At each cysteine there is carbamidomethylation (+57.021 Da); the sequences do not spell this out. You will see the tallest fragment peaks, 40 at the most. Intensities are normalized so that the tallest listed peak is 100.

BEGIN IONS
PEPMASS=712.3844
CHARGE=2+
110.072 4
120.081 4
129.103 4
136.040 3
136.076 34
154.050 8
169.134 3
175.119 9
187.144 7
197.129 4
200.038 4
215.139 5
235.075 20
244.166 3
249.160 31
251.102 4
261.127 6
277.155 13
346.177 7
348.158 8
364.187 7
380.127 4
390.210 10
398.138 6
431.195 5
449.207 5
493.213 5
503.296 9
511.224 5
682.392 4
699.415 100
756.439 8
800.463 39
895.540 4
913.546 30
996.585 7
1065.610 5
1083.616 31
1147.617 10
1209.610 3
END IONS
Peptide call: IYSM[+15.9949]LTPVLGASR, 99%
Elemental formula: C63H106N16O19S
Precursor error: +0.1 ppm
Intensity explained: 89%
Cleavages seen: 8 of 12
Neutral mass: 1422.754 Da
Peaks accounted for: 136.076 = Imm-Y | 169.134 = int PV-CO | 175.119 = y1 | 187.144 = int LT-CO | 197.129 = int PV | 215.139 = int LT | 235.075 = int SM[+15.9949] | 249.160 = a2 | 251.102 = int YS | 261.127 = int M[+15.9949]L | 277.155 = b2 | 346.177 = b3-H2O | 348.158 = int SM[+15.9949]L | 364.187 = b3 | 380.127 = int YSM[+15.9949]-H2O | 390.210 = y4 | 398.138 = int YSM[+15.9949] | 449.207 = int SM[+15.9949]LT | 493.213 = b4-H2O | 503.296 = y5 | 511.224 = b4 | 682.392 = y7-NH3 | 699.415 = y7 | 800.463 = y8 | 895.540 = y9-H2O | 913.546 = y9 | 996.585 = y10-CH4SO | 1083.616 = y11-CH4SO | 1147.617 = y11

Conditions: The study's record names Spodoptera frugiperda and Trichoplusia ni. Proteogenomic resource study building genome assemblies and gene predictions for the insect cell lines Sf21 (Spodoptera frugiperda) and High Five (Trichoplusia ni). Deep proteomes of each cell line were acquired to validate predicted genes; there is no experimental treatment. Conditions of this sample: strain: Sf21; material: cells; extract: tryptic peptides, high pH reversed-phase prefractionated; method: MaxQuant Andromeda peak list, HCD FTMS. The peptides result from digestion with trypsin. Fragment peaks have been charge-reduced to 1+ wherever their charge could be determined.